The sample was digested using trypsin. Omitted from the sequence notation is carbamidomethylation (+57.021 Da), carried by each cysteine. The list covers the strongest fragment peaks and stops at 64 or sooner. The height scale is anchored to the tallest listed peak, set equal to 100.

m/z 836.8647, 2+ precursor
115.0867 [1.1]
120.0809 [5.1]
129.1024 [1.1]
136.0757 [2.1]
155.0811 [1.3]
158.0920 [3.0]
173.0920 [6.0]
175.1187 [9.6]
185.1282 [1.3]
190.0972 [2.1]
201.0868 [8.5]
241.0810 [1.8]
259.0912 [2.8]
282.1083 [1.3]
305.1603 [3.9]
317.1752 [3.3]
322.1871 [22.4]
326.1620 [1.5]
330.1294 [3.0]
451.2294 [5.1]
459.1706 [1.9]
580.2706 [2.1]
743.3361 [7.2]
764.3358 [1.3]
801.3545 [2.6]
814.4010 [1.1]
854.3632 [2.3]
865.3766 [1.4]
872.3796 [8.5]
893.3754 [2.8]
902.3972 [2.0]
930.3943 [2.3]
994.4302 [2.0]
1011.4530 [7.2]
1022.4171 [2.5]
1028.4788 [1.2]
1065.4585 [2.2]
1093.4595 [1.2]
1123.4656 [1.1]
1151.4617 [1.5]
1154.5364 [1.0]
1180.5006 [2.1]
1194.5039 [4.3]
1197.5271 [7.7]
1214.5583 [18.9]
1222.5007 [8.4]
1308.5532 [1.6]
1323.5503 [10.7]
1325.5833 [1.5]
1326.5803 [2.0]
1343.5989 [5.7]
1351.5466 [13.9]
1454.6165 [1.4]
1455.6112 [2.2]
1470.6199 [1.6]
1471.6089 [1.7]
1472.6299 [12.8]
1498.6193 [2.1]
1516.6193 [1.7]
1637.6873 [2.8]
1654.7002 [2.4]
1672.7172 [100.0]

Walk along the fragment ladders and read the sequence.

The precursor, m/z 836.8647 with charge state 2+, has neutral mass 1671.715 Da.

y ladder, starting at 19.018 for water plus a proton, read from the C-terminus:
y1 175.1187: +156.1009 = R
y2 322.1871: +147.0684 = F
y3 451.2294: +129.0423 = E
y4 580.2706: +129.0412 = E
y5 743.3361: +163.0655 = Y
y6 872.3796: +129.0435 = E
y7 1028.4788: +156.0992 = R
y8 1214.5583: +186.0795 = W
y9 1343.5989: +129.0406 = E
y10 1472.6299: +129.0310 = E
What is left from the last y ion to MH+: 200.09 = perhaps A + E (order unknown)

The b series goes from the N-terminus, and its starting value is a proton (1.007):
b2 201.0868: +200.0795 = perhaps A + E (order unknown)
b3 330.1294: +129.0426 = E
b4 459.1706: +129.0412 = E
b6 801.3545: +342.1839 = perhaps R + W (order unknown)
b7 930.3943: +129.0398 = E
b8 1093.4595: +163.0652 = Y
b9 1222.5007: +129.0412 = E
b10 1351.5466: +129.0459 = E
b11 1498.6193: +147.0727 = F
From the last b ion up to MH+ less water: 156.09 = R

Putting the steps together: {200.0795}EEWREYEEFR. This is not a full sequence.

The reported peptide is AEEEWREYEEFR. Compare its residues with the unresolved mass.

Gap 200.0795 -> AE (200.080)
Calculated mass 1671.717 Da; observed 1671.715 Da.

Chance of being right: 99%
What each peak is:
imm(F)	120.08
imm(Y)	136.08
y1-NH3	158.09
a2	173.09
y1	175.12
b2	201.09
int(EE-H2O)	241.08
int(EE)	259.09
y2-NH3	305.16
y2	322.19
b3	330.13
y3	451.23
b4	459.17
y4	580.27
y5	743.34
b6	801.35
y6-H2O	854.36
y6	872.38
a7	902.40
b7	930.39
y7-NH3	1011.45
y7	1028.48
a8	1065.46
b8	1093.46
a9	1194.50
y8-NH3	1197.53
y8	1214.56
b9	1222.50
a10	1323.55
y9-H2O	1325.58
y9-NH3	1326.58
y9	1343.60
b10	1351.55
y10-NH3	1455.61
a11	1470.62
y10	1472.63
b11	1498.62
p	1672.72